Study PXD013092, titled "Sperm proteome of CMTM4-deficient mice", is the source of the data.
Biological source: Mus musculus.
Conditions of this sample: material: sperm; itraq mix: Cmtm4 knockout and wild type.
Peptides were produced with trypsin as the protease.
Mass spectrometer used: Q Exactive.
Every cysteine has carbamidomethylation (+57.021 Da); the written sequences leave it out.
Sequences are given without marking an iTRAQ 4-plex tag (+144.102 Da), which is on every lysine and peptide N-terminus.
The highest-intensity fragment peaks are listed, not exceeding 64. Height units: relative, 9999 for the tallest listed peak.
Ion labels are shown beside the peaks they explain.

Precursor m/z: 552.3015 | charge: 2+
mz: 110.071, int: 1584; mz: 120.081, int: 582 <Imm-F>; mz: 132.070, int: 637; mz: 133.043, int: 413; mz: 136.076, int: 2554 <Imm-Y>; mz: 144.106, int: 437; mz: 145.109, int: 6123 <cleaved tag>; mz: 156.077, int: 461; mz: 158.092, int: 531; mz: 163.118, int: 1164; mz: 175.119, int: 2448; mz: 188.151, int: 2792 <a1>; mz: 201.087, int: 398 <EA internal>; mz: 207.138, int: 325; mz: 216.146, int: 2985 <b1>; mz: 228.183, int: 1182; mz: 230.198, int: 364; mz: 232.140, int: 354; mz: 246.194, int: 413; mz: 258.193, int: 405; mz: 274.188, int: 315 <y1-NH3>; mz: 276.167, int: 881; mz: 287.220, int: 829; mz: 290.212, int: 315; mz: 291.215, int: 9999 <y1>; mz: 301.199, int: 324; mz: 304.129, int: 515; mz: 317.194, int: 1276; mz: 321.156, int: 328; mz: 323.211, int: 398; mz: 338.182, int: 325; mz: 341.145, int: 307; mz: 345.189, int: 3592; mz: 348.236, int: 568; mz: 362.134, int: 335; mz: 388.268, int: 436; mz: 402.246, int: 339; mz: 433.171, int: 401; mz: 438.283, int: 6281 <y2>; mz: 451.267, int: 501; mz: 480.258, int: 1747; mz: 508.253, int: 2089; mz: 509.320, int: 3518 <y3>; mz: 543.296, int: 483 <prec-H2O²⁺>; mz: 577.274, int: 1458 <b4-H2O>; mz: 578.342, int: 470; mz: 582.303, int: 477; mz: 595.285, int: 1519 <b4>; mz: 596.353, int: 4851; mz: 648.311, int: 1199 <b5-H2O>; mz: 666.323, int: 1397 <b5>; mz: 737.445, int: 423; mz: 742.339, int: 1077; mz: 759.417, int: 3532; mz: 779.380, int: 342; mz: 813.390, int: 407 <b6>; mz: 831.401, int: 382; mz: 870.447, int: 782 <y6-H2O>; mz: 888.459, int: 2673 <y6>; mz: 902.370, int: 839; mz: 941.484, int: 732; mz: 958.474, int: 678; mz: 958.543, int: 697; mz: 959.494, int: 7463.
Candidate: ASYEAFK, likely
Neutral mass: 1102.588 Da